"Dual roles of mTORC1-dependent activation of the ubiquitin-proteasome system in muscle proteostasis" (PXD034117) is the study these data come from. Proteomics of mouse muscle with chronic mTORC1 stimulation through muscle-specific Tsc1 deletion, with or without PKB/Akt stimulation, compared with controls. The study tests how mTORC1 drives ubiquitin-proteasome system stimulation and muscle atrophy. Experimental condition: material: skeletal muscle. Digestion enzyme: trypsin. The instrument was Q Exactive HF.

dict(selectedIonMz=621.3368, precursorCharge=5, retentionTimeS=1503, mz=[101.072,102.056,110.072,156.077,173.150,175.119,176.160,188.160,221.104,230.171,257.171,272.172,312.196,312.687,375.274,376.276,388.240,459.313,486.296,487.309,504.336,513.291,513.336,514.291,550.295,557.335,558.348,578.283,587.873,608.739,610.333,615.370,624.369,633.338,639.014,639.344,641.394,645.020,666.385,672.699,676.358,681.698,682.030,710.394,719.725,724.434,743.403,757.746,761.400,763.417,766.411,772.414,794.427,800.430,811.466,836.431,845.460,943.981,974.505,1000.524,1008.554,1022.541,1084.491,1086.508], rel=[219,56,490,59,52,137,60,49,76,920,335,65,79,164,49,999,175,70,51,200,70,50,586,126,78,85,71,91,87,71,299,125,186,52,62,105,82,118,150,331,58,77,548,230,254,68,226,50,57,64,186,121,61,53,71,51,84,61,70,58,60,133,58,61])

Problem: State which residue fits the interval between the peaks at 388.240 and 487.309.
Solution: That is a gap of 99.069, so it matches valine (V) (residue mass 99.068).

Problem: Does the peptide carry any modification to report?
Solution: Yes, the peptide carries a TMT 6/10/11-plex tag on the N-terminus, a TMT 6/10/11-plex tag on K8, oxidation on M18 and a TMT 6/10/11-plex tag on K21.

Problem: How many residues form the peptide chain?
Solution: It contains 21 residues.

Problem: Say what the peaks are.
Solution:
* 101.072 = imm Q
* 102.056 = imm E
* 110.072 = imm H
* 230.171 = tag ion
* 257.171 = y2++
* 312.687 = y3-NH3++
* 376.276 = y1
* 388.240 = b2
* 459.313 = a3
* 487.309 = b3
* 513.336 = y2
* 610.333 = b12+++
* 615.370 = b4
* 624.369 = y3-NH3
* 639.344 = b13+++
* 641.394 = y3
* 666.385 = b8++
* 682.030 = b14+++
* 710.394 = y14+++
* 719.725 = b15+++
* 724.434 = y4-CH4SO
* 743.403 = b16+++
* 772.414 = b17+++
* 811.466 = y5-CH4SO
* 845.460 = b6
* 974.505 = b7
* 1022.541 = b14++

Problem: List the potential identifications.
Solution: [TMT6plex]-GTVQTEEK[TMT6plex]PREDSQLASM[Oxidation]QHK[TMT6plex]
Confidence: 0.99
Lower-ranked matches: nothing close

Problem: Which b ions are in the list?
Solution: b2, b3, b4, b6, b7, b8, b12, b13, b14, b15, b16 and b17.

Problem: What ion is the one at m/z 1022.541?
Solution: Peak m/z 1022.541 -> b14++: the first 14 residues (GTVQTEEKPREDSQ), charge 2+.

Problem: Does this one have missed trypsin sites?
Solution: 1, C-terminal to R10.

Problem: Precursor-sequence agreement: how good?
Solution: By calculation the m/z is 621.3350, which means an error of +3.0 ppm.